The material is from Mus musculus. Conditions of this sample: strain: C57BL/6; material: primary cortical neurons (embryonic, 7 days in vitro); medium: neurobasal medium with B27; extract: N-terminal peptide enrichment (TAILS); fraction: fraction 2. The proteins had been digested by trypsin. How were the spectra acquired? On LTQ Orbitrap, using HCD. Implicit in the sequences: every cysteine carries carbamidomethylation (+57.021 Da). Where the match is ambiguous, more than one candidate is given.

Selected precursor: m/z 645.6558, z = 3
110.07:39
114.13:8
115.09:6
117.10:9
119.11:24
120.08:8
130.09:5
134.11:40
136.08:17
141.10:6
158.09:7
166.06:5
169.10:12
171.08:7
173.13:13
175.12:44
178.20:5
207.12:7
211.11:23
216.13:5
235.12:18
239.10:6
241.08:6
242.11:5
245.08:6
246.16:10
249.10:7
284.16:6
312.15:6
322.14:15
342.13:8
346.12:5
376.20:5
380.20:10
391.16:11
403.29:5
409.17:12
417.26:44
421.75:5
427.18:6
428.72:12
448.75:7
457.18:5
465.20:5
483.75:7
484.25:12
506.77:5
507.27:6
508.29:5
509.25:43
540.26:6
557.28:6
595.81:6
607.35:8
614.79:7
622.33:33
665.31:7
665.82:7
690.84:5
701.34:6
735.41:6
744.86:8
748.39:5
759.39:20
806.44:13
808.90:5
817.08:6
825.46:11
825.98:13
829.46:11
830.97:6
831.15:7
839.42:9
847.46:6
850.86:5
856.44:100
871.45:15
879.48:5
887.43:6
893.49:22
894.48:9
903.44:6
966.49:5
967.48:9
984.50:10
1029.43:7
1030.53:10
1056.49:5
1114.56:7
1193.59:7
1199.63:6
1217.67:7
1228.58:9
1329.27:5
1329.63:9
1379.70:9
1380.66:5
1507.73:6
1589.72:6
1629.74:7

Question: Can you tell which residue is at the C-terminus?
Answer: Arginine (R).

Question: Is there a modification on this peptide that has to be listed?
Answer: Yes, it carries a deuterated dimethyl label on the N-terminus.

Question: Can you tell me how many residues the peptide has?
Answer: The peptide has 17 residues.

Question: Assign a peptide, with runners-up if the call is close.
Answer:
* (+32.06)-NSITSATDEQPHIGNYR | good, 90%

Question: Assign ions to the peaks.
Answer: imm(H) 110.07, a1 119.11, imm(Y) 136.08, y1-NH3 158.09, y1 175.12, b2-H2O 216.13, internal TDE 346.12, y6^2 380.20, y7^2 428.72, y8-NH3^2 484.25, y4 509.25, y9^2 557.28, y10^2 614.79, y5 622.33, y11^2 665.31, y11^2 isotope 665.82, y6 759.39, y7-NH3 839.42, y7 856.44, y8-NH3 967.48, y8 984.50, y10 1228.58, y11 1329.63

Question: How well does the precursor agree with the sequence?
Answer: Error +1.2 ppm vs. calculated m/z 645.6550.